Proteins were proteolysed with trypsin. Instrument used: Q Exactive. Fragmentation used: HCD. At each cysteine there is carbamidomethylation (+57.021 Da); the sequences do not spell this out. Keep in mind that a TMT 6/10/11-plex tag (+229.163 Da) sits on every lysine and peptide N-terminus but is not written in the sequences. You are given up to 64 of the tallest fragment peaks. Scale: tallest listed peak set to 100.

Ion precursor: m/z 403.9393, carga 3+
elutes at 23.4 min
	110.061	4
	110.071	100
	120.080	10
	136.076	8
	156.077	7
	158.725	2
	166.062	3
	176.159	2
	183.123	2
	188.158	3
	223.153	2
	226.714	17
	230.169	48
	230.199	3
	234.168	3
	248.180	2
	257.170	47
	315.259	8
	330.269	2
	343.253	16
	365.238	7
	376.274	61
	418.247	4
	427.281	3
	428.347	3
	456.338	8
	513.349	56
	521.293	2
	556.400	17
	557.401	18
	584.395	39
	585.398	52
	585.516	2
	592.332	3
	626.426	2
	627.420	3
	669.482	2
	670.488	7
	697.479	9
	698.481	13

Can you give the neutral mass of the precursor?
By the relation M = (m/z − 1.00728) × 3, M is 1208.796 Da.

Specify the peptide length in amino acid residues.
Peptide length = 7 residues.

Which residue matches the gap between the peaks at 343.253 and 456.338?
Between the peaks lies a gap of 113.085, matching leucine or isoleucine (L/I), for which the residue mass is 113.084.

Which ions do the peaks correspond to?
376.274 -> y1 +K, 257.170 -> y2++ +H, 343.253 -> b1 +L, 456.338 -> b2 +L, 584.395 -> b4 +GA, 697.479 -> b5 +L, 315.259 -> a1, 428.347 -> a2, 556.400 -> a4, 669.482 -> a5, 110.071 -> imm(H), 230.169 -> cleaved tag

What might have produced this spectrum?
LLGALHK [0.99]

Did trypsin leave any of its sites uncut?
No missed cleavages.

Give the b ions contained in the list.
b1, b2, b4 and b5.

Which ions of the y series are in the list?
y1 and y2.